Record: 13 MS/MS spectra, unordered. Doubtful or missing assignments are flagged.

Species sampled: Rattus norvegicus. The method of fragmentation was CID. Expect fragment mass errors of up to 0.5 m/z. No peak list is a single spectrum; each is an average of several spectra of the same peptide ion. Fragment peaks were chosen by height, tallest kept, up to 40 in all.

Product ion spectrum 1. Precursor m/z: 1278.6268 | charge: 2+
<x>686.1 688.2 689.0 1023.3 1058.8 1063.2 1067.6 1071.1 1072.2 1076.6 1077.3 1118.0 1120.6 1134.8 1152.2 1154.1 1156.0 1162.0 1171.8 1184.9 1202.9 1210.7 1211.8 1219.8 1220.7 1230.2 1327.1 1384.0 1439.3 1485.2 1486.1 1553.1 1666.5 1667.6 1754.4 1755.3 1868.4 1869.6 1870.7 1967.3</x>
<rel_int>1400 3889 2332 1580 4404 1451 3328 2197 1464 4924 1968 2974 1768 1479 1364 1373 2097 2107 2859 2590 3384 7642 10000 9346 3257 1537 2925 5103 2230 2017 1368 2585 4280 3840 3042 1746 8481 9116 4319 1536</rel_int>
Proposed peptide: DTQYHPTDITGPLNLSDPSVSTVV
Conf.: 90%
Bond coverage: 7 of 23
Interpreted peaks:
| m/z | ion |
|---|---|
| 1219.8 | b23(2+) |
| 1869.6 | b17 M+1 |
| 1868.4 | b17 |
| 1076.6 | b20(2+) |
| 1666.5 | b15 |
| 688.2 | y7 |
| 1667.6 | b15 M+1 |
| 1439.3 | b13 |
| 1071.1 | b9 |
| 1230.2 | y12 |
| 1072.2 | b9 M+1 |
| 1154.1 | b10-18 |

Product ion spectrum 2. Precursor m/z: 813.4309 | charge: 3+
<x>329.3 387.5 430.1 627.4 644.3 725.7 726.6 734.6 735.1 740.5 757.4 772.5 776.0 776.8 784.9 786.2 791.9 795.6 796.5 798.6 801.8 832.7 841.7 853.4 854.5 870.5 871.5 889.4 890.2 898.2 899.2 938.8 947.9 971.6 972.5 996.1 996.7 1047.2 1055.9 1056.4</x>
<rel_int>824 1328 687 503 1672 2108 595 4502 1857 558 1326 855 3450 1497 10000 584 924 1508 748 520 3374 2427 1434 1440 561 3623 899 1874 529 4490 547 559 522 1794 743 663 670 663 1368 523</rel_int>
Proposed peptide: AMNLDVLLTPM[+15.9949]LGPALDLNTPGR
Conf.: 90%
Bond coverage: 6 of 22
Interpreted peaks:
| m/z | ion |
|---|---|
| 784.9 | y15(2+) |
| 734.6 | y14(2+) |
| 898.2 | y17(2+) |
| 870.5 | b8 |
| 776.0 | y15-18(2+) |
| 832.7 | y16-18(2+) |
| 971.6 | b9 |
| 644.3 | b6 |
| 853.4 | b8-17 |
| 841.7 | y16(2+) |
| 1055.9 | b20(2+) |
| 757.4 | b7 |
| 871.5 | b8 M+1 |
| 772.5 | y7 |
| 329.3 | y3 |
| 972.5 | b9 M+1 |
| 854.5 | b8-17 M+1 |
| 740.5 | b7-17 |
| 627.4 | b6-17 |

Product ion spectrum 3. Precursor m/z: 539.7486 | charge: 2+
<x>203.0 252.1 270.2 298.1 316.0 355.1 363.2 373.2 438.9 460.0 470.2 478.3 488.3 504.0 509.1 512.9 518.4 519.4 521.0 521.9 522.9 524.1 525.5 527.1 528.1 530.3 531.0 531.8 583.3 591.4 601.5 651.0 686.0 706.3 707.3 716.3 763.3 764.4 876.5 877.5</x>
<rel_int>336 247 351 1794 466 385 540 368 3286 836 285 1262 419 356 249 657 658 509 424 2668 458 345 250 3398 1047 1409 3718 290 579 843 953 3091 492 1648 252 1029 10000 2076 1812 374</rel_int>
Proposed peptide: DSIGDIDSEK
Conf.: 99%
Bond coverage: 6 of 9
Interpreted peaks:
| m/z | ion |
|---|---|
| 763.3 | y7 |
| 531.0 | parent-18(2+) |
| 438.9 | y8(2+) |
| 764.4 | y7 M+1 |
| 876.5 | y8 |
| 298.1 | b3-18 |
| 706.3 | y6 |
| 478.3 | y4 |
| 716.3 | b7 |
| 601.5 | b6 |
| 591.4 | y5 |
| 583.3 | b6-18 |
| 363.2 | y3 |
| 316.0 | b3 |
| 488.3 | b5 |
| 355.1 | b4-18 |
| 877.5 | y8 M+1 |
| 373.2 | b4 |
| 203.0 | b2 |
| 470.2 | b5-18 |
| 707.3 | y6 M+1 |

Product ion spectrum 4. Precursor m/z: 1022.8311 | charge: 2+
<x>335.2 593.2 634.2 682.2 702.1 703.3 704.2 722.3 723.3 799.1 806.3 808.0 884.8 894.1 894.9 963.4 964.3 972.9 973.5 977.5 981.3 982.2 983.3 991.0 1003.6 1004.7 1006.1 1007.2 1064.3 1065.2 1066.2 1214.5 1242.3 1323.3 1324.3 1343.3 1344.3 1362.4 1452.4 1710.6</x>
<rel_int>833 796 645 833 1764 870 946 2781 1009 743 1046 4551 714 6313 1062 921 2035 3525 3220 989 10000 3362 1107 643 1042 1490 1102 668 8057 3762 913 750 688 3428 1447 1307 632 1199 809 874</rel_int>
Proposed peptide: C[+39.9949]DGDRDC[+57.0215]SDGSDEEEC[+57.0215]R
Conf.: 90%
Bond coverage: 7 of 16
Interpreted peaks:
| m/z | ion |
|---|---|
| 981.3 | y8 |
| 1064.3 | b9 |
| 894.1 | y15(2+) |
| 808.0 | y13(2+) |
| 1065.2 | b9 M+1 |
| 1323.3 | b12 |
| 982.2 | y8 M+1 |
| 722.3 | y5 |
| 964.3 | y8-17 |
| 702.1 | b6 |
| 1324.3 | b12 M+1 |
| 1343.3 | y11 |
| 723.3 | y5 M+1 |
| 704.2 | y5-18 |
| 963.4 | y8-18 |
| 1710.6 | b15 |
| 335.2 | y2 |
| 1452.4 | b13 |
| 593.2 | y4 |
| 884.8 | y15-18(2+) |
| 1344.3 | y11 M+1 |

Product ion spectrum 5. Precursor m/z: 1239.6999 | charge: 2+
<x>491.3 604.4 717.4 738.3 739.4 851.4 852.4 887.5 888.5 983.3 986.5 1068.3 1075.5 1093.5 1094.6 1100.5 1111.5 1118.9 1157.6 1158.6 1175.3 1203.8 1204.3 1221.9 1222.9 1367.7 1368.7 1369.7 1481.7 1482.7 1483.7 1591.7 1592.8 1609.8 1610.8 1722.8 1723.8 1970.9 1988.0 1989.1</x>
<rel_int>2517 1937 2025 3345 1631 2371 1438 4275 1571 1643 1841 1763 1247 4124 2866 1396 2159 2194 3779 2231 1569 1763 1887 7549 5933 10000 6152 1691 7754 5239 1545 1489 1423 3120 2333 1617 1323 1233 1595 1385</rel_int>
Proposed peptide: ELTGLGNALKNPLGNVGLLIGEASK
Conf.: 99%
Bond coverage: 15 of 24
Interpreted peaks:
| m/z | ion |
|---|---|
| 1367.7 | y14 |
| 1481.7 | y15 |
| 1368.7 | y14 M+1 |
| 1482.7 | y15 M+1 |
| 887.5 | y9 |
| 1093.5 | b11-18 |
| 1157.6 | y12 |
| 738.3 | b8-18 |
| 1609.8 | y16 |
| 491.3 | y5 |
| 851.4 | b9-18 |
| 1610.8 | y16 M+1 |
| 1158.6 | y12 M+1 |
| 1118.9 | y23(2+) |
| 1111.5 | b11 |
| 717.4 | y7 |
| 604.4 | y6 |
| 986.5 | y10 |
| 1068.3 | y22(2+) |
| 983.3 | y20(2+) |
| 739.4 | b8-18 M+1 |
| 1722.8 | y17 |
| 1988.0 | b20 |
| 888.5 | y9 M+1 |
| 1175.3 | y24(2+) |
| 1591.7 | b16 |
| 1100.5 | y11 |
| 1989.1 | b20 M+1 |
| 1723.8 | y17 M+1 |

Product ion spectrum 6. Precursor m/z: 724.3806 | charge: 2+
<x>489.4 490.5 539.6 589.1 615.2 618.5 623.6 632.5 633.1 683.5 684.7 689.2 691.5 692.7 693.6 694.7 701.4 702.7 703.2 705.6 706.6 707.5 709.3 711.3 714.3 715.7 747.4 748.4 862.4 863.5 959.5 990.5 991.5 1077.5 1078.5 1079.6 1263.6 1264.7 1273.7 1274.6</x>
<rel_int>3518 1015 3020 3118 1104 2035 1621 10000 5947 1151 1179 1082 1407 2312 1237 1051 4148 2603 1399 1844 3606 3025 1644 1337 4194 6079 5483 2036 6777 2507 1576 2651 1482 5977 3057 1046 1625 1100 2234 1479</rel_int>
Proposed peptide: AISVSKDEEWKR
Conf.: 99%
Bond coverage: 9 of 11
Interpreted peaks:
| m/z | ion |
|---|---|
| 632.5 | y10(2+) |
| 862.4 | y6 |
| 715.7 | parent-18(2+) |
| 1077.5 | y8 |
| 747.4 | y5 |
| 701.4 | b7 |
| 489.4 | y3 |
| 589.1 | y9(2+) |
| 1078.5 | y8 M+1 |
| 539.6 | y8(2+) |
| 990.5 | y7 |
| 863.5 | y6 M+1 |
| 1273.7 | b11 |
| 748.4 | y5 M+1 |
| 618.5 | y4 |
| 1263.6 | y10 |
| 959.5 | b9 |
| 991.5 | y7 M+1 |
| 1274.6 | b11 M+1 |
| 1264.7 | y10 M+1 |
| 490.5 | y3 M+1 |

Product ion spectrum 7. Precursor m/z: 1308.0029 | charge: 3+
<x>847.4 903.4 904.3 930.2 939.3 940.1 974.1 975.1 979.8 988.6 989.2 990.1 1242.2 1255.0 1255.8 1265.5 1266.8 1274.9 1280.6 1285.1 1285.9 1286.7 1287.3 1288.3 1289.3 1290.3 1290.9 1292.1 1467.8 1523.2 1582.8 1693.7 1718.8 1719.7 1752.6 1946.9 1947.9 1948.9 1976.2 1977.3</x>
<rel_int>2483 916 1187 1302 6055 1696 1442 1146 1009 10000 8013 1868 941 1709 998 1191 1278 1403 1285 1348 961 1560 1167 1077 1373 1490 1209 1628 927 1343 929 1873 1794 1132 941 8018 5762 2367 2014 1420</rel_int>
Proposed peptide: DLLHIGTQARPDLFDLAVPMPEVLYEEVLEVDER
Conf.: 90%
Bond coverage: 9 of 33
Interpreted peaks:
| m/z | ion |
|---|---|
| 988.6 | b18(2+) or y8 |
| 1946.9 | y16 |
| 939.3 | b17(2+) |
| 1947.9 | y16 M+1 |
| 847.4 | b15(2+) |
| 1976.2 | b18 |
| 1718.8 | y14 |
| 974.1 | y16(2+) |
| 1977.3 | b18 M+1 |
| 1523.2 | y26(2+) or b27-18(2+) |
| 1280.6 | y10 |
| 1265.5 | b23(2+) |
| 1719.7 | y14 M+1 |
| 1752.6 | b31(2+) |
| 1467.8 | b26(2+) |
| 903.4 | b16(2+) |

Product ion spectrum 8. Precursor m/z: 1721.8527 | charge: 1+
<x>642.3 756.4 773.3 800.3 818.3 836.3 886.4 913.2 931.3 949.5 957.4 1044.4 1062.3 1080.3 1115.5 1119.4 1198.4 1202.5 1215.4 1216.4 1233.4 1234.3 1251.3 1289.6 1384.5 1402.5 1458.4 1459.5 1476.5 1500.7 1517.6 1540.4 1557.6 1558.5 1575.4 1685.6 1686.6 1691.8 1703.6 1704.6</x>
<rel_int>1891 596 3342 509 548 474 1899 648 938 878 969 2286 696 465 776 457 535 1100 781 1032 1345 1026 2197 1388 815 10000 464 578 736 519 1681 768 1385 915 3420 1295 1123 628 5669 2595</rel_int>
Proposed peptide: FGDLSSASAIMGNPQVK
Conf.: 99%
Bond coverage: 12 of 16
Interpreted peaks:
| m/z | ion |
|---|---|
| 1402.5 | y14 |
| 1703.6 | parent-18 |
| 1575.4 | b16 |
| 773.3 | y7 |
| 1044.4 | y10 |
| 1251.3 | b13 |
| 886.4 | y8 |
| 642.3 | y6 |
| 1517.6 | y15 |
| 1289.6 | y13 |
| 1557.6 | b16-18 |
| 1233.4 | b13-18 |
| 1202.5 | y12 |
| 1234.3 | b13-18 M+1 |
| 957.4 | y9 |
| 931.3 | b10-18 |
| 1558.5 | b16-18 M+1 |
| 949.5 | b10 |
| 1384.5 | y14-18 |
| 1115.5 | y11 |
| 1062.3 | b11-18 |
| 818.3 | b9-18 |
| 836.3 | b9 |
| 1119.4 | b12-18 |

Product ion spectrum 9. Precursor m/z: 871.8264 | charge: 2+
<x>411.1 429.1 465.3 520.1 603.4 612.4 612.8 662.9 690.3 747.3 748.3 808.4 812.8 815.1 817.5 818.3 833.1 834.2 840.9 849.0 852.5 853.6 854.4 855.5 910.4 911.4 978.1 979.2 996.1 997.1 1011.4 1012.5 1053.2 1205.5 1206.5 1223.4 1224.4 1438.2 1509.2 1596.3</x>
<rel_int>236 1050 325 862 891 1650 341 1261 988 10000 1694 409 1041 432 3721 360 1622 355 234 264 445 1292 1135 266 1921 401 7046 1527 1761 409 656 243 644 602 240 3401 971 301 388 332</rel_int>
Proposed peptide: C[+39.9949]DC[+57.0215]TPDTYGPQC[+57.0215]ASK
Conf.: 99%
Bond coverage: 7 of 14
Interpreted peaks:
| m/z | ion |
|---|---|
| 747.3 | y7 |
| 978.1 | b8-18 |
| 1223.4 | y11 |
| 910.4 | y8 |
| 996.1 | b8 |
| 748.3 | y7 M+1 |
| 612.4 | y11(2+) |
| 833.1 | b7 |
| 979.2 | b8-18 M+1 |
| 662.9 | y12(2+) |
| 690.3 | y6 |
| 1224.4 | y11 M+1 |
| 603.4 | y11-18(2+) |
| 520.1 | b4 |
| 1011.4 | y9 |
| 1053.2 | b9 |
| 1205.5 | y11-18 |
| 815.1 | b7-18 |
| 997.1 | b8 M+1 |
| 911.4 | y8 M+1 |
| 834.2 | b7 M+1 |
| 465.3 | y4 |
| 1012.5 | y9 M+1 |

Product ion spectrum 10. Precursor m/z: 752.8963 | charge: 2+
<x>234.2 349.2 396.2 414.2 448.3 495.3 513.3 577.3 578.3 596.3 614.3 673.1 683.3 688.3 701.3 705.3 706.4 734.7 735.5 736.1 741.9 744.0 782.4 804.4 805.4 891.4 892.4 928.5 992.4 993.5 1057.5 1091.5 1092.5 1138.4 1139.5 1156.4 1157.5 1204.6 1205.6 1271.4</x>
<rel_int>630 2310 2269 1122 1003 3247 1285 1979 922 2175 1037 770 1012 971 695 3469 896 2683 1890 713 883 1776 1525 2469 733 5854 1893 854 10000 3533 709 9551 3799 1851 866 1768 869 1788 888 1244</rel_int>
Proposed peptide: AAGTIVTSVQEVDSK
Conf.: 99%
Bond coverage: 10 of 14
Interpreted peaks:
| m/z | ion |
|---|---|
| 992.4 | y9 |
| 1091.5 | y10 |
| 891.4 | y8 |
| 1092.5 | y10 M+1 |
| 993.5 | y9 M+1 |
| 705.3 | y6 |
| 495.3 | b6-18 |
| 804.4 | y7 |
| 349.2 | y3 |
| 396.2 | b5-18 |
| 596.3 | b7-18 |
| 577.3 | y5 |
| 892.4 | y8 M+1 |
| 1204.6 | y11 |
| 744.0 | parent-18(2+) |
| 782.4 | b9-18 |
| 513.3 | b6 |
| 414.2 | b5 |
| 614.3 | b7 |
| 683.3 | b8-18 |
| 448.3 | y4 |
| 688.3 | y6-17 |
| 578.3 | y5 M+1 |
| 706.4 | y6 M+1 |
| 1205.6 | y11 M+1 |
| 928.5 | b10 |
| 673.1 | y13-18(2+) |
| 805.4 | y7 M+1 |
| 1057.5 | b11 |
| 701.3 | b8 |
| 234.2 | y2 |

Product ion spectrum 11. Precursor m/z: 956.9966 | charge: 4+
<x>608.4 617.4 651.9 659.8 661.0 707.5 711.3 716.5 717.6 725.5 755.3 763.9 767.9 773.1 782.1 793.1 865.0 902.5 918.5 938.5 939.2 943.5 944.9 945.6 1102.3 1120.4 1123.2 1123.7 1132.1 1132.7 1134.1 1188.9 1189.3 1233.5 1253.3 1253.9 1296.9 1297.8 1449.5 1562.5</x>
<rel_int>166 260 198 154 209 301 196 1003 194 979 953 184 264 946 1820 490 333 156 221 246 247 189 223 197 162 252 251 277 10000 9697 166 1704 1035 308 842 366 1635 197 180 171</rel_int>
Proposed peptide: EATEGKIEDFLSELPDNTVLLLLNAIHFHGFWR
Conf.: 60%
Interpreted peaks:
| m/z | ion |
|---|---|
| 1132.1 | y19(2+) |
| 782.1 | b14(2+) |
| 1188.9 | y20(2+) |
| 1296.9 | y22(2+) |
| 716.5 | b13-18(2+) |
| 725.5 | b13(2+) |
| 755.3 | y19(3+) |
| 773.1 | b14-18(2+) |
| 1253.3 | y21(2+) |
| 793.1 | y20(3+) |
| 865.0 | y22(3+) |
| 1233.5 | b11 |
| 617.4 | b11(2+) |
| 1120.4 | b10 |
| 1123.2 | y19-18(2+) |
| 944.9 | b17(2+) |
| 918.5 | y15(2+) |
| 661.0 | b12(2+) |

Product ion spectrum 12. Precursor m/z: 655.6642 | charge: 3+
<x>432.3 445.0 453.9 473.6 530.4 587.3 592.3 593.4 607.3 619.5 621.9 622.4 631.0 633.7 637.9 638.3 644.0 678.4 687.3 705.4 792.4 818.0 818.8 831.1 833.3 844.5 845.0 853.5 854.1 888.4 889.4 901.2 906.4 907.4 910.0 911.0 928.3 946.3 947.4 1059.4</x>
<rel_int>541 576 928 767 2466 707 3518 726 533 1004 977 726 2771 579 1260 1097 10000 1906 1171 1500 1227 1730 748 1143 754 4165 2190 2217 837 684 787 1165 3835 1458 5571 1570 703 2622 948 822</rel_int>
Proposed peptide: AGGTGEMTQLLNSLC[+57.0215]TAIK
Conf.: 99%
Bond coverage: 10 of 18
Interpreted peaks:
| m/z | ion |
|---|---|
| 910.0 | b18(2+) |
| 844.5 | b17-18(2+) |
| 906.4 | y8 |
| 592.3 | y5 |
| 631.0 | y11(2+) or b13(2+) |
| 946.3 | b10 |
| 530.4 | b11(2+) |
| 853.5 | b17(2+) |
| 678.4 | b14-18(2+) |
| 818.0 | b16(2+) |
| 705.4 | y6 |
| 907.4 | y8 M+1 |
| 792.4 | y7 |
| 687.3 | b8-18 or b14(2+) |
| 831.1 | y15-18(2+) |
| 621.9 | b13-18(2+) or y11-18(2+) |
| 453.9 | y8(2+) |
| 1059.4 | b11 |
| 889.4 | y8-17 |
| 473.6 | b10(2+) |
| 833.3 | b9 |
| 593.4 | y5 M+1 |
| 587.3 | b12(2+) |
| 888.4 | y8-18 |
| 432.3 | y4 |

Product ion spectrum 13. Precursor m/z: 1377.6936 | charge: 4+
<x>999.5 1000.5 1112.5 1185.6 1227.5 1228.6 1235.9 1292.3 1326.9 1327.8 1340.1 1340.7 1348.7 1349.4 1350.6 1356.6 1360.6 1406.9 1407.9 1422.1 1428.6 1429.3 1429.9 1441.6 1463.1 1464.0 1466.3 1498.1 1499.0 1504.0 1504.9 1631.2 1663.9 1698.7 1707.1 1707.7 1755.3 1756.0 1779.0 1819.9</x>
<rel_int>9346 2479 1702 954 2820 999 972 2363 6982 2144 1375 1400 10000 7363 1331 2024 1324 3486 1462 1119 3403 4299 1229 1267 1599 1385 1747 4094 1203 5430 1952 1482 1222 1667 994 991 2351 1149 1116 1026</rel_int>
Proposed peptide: DTVVKPVIVEPEGIEKEQTYNTLLC[+57.0215]PQDAELQENWTLDLPANVVEGSAR
Conf.: 90%
Bond coverage: 13 of 48
Interpreted peaks:
| m/z | ion |
|---|---|
| 1348.7 | b24(2+) |
| 999.5 | y10 |
| 1326.9 | y24(2+) |
| 1504.0 | b39(3+) |
| 1406.9 | y25(2+) |
| 1428.6 | b25(2+) |
| 1227.5 | y12 |
| 1000.5 | y10 M+1 |
| 1292.3 | b23(2+) |
| 1755.3 | b31(2+) |
| 1356.6 | b35(3+) |
| 1466.3 | b38(3+) |
| 1112.5 | y11 |
| 1698.7 | b30(2+) or y45(3+) |
| 1463.1 | y26(2+) |
| 1340.7 | y13 |
| 1441.6 | y14 |
| 1663.9 | b44(3+) |
| 1819.9 | b32(2+) |
| 1228.6 | y12 M+1 |
| 1707.1 | b45(3+) |
| 1235.9 | b22(2+) |